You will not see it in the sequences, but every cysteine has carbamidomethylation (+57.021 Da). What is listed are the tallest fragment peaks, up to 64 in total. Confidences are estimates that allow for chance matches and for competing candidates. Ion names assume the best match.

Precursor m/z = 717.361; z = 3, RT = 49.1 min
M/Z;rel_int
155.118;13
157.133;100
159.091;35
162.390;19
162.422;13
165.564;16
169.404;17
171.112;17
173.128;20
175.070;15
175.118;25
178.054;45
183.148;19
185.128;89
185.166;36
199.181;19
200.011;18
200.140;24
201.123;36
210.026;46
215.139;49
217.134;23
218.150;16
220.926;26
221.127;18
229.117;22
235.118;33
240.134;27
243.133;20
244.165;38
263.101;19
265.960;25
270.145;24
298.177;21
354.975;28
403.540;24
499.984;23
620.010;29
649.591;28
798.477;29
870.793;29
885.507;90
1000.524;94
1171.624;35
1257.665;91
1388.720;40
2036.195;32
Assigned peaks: y2 at 244.165 | y7 at 798.477 | y8 at 885.507 | y9 at 1000.524 | y12 at 1257.665 | y13 at 1388.720 | b2 at 185.128 | a2 at 157.133 | int(SPL) at 298.177
Call: LADDFSLMSGLDSPLDTKPK, 0.90
Modified residues: none; Chemical formula: C94H152N22O33S; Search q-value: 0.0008; Protein's organism: Salmo salar; Precursor neutral mass: 2149.061 Da; Order not fixed by the main ion series: L1-A2, D3-L7, S9-L11, P14-K18, P19-K20

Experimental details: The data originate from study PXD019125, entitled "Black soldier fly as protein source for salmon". The sample material stems from Salmo salar. Enzymatic digestion was performed using trypsin. Acquisition details: instrument Q Exactive, fragmentation HCD.